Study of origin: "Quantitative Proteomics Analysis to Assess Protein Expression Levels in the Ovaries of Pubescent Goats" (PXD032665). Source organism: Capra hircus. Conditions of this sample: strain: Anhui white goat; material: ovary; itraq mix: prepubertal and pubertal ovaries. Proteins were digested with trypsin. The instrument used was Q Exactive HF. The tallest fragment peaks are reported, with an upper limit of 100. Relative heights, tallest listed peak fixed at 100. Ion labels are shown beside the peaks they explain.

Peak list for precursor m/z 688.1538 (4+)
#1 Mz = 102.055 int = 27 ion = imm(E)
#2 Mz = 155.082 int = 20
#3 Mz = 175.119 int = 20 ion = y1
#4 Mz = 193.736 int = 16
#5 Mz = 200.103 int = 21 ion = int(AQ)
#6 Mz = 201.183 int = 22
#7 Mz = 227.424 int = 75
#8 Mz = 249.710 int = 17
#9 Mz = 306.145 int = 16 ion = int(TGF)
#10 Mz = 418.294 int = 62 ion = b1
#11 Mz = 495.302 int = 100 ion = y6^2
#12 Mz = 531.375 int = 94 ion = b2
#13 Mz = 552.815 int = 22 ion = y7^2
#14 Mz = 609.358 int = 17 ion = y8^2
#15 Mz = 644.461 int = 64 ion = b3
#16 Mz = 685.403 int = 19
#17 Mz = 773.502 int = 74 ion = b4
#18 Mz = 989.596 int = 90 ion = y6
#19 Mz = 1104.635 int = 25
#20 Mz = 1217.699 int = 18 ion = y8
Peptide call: [iTRAQ8plex]-LLLEAQAATGFLLDPVK[iTRAQ8plex]GER, probability 0.90
Theoretical neutral mass: 2748.5999 Da; Precursor mass error: -5.0 ppm; Cleavages seen: 8 of 19; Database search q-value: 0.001; Order not fixed by the main ion series: A5-L12, P15-E19